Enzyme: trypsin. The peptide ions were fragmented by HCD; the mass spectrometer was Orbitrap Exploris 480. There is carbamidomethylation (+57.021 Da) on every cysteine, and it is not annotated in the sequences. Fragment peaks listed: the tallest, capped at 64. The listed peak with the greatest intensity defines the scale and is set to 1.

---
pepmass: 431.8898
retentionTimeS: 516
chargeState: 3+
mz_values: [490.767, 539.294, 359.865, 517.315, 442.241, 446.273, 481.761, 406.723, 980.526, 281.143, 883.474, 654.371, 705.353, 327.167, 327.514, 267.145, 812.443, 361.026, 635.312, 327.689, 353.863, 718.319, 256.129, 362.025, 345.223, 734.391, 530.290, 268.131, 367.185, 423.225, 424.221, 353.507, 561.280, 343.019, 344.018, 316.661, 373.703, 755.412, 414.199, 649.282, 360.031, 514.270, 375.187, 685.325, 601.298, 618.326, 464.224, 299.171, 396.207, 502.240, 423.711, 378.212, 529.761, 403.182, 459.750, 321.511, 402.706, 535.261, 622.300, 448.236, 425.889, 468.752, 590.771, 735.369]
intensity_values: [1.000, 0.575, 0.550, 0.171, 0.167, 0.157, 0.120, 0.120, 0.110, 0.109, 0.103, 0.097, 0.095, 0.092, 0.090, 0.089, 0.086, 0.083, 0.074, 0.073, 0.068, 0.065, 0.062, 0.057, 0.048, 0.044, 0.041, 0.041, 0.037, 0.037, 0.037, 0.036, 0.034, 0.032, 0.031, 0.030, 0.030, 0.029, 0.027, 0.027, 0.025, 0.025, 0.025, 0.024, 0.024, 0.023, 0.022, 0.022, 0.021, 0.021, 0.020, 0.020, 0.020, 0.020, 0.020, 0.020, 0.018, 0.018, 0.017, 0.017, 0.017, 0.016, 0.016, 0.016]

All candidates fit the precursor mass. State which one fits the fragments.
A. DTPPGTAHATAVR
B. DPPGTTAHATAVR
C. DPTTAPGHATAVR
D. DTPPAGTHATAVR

DTPPAGTHATAVR, option D.

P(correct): 0.99
Annotation: 327.17 = internal PAGT, 327.51 = y10 3+, 327.69 = y6 2+, 345.22 = y3, 359.87 = y11 3+, 378.21 = y7 2+, 406.72 = y8 2+, 424.22 = internal PPAGT, 425.89 = parent-H2O 3+, 442.24 = y9 2+, 446.27 = y4, 464.22 = internal PAGTH, 481.76 = y10-H2O 2+, 490.77 = y10 2+, 517.32 = y5, 530.29 = y11-H2O 2+, 535.26 = internal PAGTHA, 539.29 = y11 2+, 561.28 = internal PPAGTH, 654.37 = y6, 755.41 = y7, 812.44 = y8, 883.47 = y9, 980.53 = y10